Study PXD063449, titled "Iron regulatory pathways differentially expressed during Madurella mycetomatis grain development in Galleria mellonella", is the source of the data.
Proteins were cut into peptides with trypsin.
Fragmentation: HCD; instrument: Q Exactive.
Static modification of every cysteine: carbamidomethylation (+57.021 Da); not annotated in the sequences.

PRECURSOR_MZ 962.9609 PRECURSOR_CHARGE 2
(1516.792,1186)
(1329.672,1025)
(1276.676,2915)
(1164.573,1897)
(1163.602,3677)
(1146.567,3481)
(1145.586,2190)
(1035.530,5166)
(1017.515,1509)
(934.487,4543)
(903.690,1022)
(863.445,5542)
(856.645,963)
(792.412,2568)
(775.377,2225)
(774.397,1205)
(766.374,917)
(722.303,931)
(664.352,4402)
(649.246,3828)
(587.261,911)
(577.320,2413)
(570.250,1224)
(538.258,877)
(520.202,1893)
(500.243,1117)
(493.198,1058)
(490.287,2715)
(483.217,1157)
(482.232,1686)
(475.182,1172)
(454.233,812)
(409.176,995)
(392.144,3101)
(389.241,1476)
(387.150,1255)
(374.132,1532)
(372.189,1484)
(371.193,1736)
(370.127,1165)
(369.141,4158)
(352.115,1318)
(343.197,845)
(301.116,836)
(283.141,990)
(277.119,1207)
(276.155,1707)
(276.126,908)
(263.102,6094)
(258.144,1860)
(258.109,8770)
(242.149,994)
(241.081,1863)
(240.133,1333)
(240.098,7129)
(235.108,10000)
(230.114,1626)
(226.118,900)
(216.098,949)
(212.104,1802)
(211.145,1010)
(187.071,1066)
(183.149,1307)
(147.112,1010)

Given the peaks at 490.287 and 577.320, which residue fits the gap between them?
Delta = 87.033; match: serine (S) (residue mass 87.032).

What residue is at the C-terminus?
K = lysine.

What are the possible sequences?
DFEQEIQTAAQSSTLEK (confidence 99%)

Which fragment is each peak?
147.112	y1
212.104	int QT-H2O
216.098	int QS
230.114	int QT
235.108	a2
240.098	int EQ-H2O
242.149	int IQ
258.109	int EQ
258.144	y2-H2O
263.102	b2
276.155	y2
277.119	int FE
343.197	int IQT
369.141	int EQE-H2O
371.193	int QEI
372.189	int QTAA
374.132	b3-H2O
387.150	int EQE
389.241	y3
392.144	b3
490.287	y4
520.202	b4
577.320	y5
649.246	b5
664.352	y6
774.397	y7-H2O
775.377	y7-NH3
792.412	y7
863.445	y8
934.487	y9
1017.515	y10-H2O
1035.530	y10
1145.586	y11-H2O
1146.567	y11-NH3
1163.602	y11
1276.676	y12

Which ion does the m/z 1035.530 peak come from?
You are looking at y10 at m/z 1035.530, which corresponds to the last 10 residues (TAAQSSTLEK), charge 1+.

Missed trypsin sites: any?
No site was missed.

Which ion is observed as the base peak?
The ion a2 accounts for m/z 235.108: the first 2 residues (DF), charge 1+, minus CO.